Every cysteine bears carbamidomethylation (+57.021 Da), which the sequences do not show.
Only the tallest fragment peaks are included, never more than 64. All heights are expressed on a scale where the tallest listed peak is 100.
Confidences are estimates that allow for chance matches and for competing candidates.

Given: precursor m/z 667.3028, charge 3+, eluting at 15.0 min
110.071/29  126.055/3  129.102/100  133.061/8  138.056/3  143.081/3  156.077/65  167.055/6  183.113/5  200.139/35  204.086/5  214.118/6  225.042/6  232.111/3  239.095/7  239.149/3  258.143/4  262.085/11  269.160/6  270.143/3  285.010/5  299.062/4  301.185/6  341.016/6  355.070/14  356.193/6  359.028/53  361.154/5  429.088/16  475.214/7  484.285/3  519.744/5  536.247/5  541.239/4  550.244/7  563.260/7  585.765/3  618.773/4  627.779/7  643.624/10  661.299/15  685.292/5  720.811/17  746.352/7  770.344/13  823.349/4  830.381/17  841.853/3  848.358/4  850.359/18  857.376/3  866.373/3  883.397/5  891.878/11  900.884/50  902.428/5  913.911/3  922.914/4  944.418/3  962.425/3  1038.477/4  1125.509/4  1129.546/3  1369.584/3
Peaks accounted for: 156.077 = y1 | 269.160 = y2 | 356.193 = y3 | 484.285 = y4 | 830.381 = y7 | 1038.477 = y9 | 519.744 = y9++ | 1125.509 = y10 | 563.260 = y10++ | 627.779 = y11++ | 1369.584 = y12 | 685.292 = y12++ | 720.811 = y13++ | 770.344 = y14++ | 850.359 = y15++ | 900.884 = y16++ | 643.624 = y17+++ | 200.139 = b2 | 301.185 = b3 | 746.352 = b7 | 962.425 = b9 | 550.244 = b10++ | 585.765 = b11++ | 866.373 = b16++ | 922.914 = b17++ | 618.773 = y11-H2O++ | 841.853 = y15-NH3++ | 891.878 = y16-H2O++ | 183.113 = b2-NH3 | 857.376 = b8-H2O | 944.418 = b9-H2O | 541.239 = b10-H2O++ | 913.911 = b17-H2O++ | 661.299 = precursor-H2O+++ | 258.143 = int(EK) | 262.085 = int(TC) | 361.154 = int(TCV) | 110.071 = imm H
Candidate: AKTCVADESHAGCEKSLH
Est. probability: 99%
Mods: only the fixed ones; Explained intensity: 59%; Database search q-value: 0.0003; Source protein: Albumin (ALB, P02769); Protein's organism: Bos taurus; Specificity: one end was not made by the enzyme; Residues whose order the peaks leave open: G12-E14

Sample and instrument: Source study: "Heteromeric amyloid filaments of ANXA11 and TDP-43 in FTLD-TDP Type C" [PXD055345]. Species of origin: Homo sapiens. Sample conditions: material: prefrontal cortex, sarkosyl-insoluble filament extract; clinical group: FTLD-TDP type C; extract: sarkosyl-insoluble, chymotrypsin digest; fraction: 1. The protein sample was treated with chymotrypsin for digestion. Instrument used: Q Exactive Plus. Fragmentation used: HCD.